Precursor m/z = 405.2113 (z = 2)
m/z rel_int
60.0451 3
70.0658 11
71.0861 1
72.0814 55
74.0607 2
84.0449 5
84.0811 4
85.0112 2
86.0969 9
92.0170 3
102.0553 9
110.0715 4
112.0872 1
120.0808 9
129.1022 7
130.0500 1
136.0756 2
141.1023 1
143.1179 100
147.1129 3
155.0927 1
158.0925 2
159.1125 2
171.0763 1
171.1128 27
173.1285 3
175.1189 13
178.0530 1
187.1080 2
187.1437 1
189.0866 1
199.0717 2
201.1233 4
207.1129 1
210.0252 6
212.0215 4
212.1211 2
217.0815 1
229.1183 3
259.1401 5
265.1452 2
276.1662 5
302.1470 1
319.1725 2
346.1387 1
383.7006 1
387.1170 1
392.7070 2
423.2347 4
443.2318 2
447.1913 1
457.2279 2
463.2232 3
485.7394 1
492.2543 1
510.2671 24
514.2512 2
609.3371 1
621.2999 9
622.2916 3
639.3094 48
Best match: AVESFTR (0.99)
PTMs: none | Elemental formula: C35H56N10O12 | Intensity explained: 78% | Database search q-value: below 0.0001
Identified fragments: Imm-S 60.05, Imm-V 72.08, Imm-T 74.06, Imm-E-H2O 84.04, Imm-E 102.06, Imm-R-NH3 112.09, Imm-F 120.08, a2 143.12, y1-NH3 158.09, b2 171.11, y1 175.12, ES-CO internal 189.09, ES-H2O internal 199.07, VE-CO internal 201.12, ES internal 217.08, VE internal 229.12, y2-NH3 259.14, y2 276.17, y3 423.23, y4-H2O 492.25, y4 510.27, y5-H2O 621.30, y5 639.31

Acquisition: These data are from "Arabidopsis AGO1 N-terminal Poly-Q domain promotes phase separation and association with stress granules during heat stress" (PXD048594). Sample species: Arabidopsis thaliana. Sample conditions: material: seedlings, GFP immunoprecipitate. The digestion used trypsin. The instrument was Q Exactive Plus.